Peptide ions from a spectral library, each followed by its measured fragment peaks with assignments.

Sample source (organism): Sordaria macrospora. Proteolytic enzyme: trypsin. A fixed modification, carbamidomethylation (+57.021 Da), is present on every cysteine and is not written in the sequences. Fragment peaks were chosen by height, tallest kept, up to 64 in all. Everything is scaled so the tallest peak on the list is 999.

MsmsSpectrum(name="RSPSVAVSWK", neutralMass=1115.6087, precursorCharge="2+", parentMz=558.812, peakList=[
    (84.045,47),
    (84.081,391,"imm. K-NH3"),
    (86.097,180),
    (101.071,34),
    (110.071,230),
    (120.081,48),
    (129.102,470,"y1-H2O+"),
    (130.065,57),
    (130.086,335,"y1-NH3+"),
    (136.076,175),
    (147.113,652,"y1+"),
    (157.109,53),
    (159.091,837,"imm. W"),
    (175.120,67),
    (185.092,34,"int. SP"),
    (187.087,29),
    (198.656,29),
    (223.108,190),
    (244.140,51,"b2+"),
    (246.123,100,"int. SW-CO"),
    (251.103,30),
    (274.119,77,"int. SW"),
    (288.172,61),
    (298.156,72),
    (299.138,29),
    (299.669,72,"b6++"),
    (315.180,26,"y2-H2O+"),
    (316.166,69,"y2-NH3+"),
    (333.191,417,"y2+"),
    (349.203,57,"b7++"),
    (383.714,33,"b8-H2O++"),
    (392.719,34,"b8++"),
    (402.216,25,"y3-H2O+"),
    (420.223,423,"y3+"),
    (476.759,25),
    (499.300,35,"a5+"),
    (519.292,77,"y4+"),
    (522.782,80),
    (527.293,201,"b5+"),
    (539.252,37),
    (549.808,161,"parent-H2O++"),
    (550.296,122,"parent-NH3++"),
    (570.336,106,"a6+"),
    (590.325,83,"y5+"),
    (598.329,469,"b6+"),
    (669.403,424,"a7+"),
    (680.367,27,"b7-NH3+"),
    (697.398,599,"b7+"),
    (702.319,48),
    (708.368,48),
    (754.416,36),
    (756.443,194),
    (766.418,357,"b8-H2O+"),
    (767.410,30,"b8-NH3+"),
    (779.401,64),
    (784.429,999,"b8+"),
    (865.384,25),
    (866.384,110),
    (873.476,73,"y8+"),
    (942.515,398,"a9+"),
    (960.510,31,"y9+"),
    (970.512,450,"b9+"),
    (988.516,44),
    (1057.539,27)
])
Reliability: firm, 99%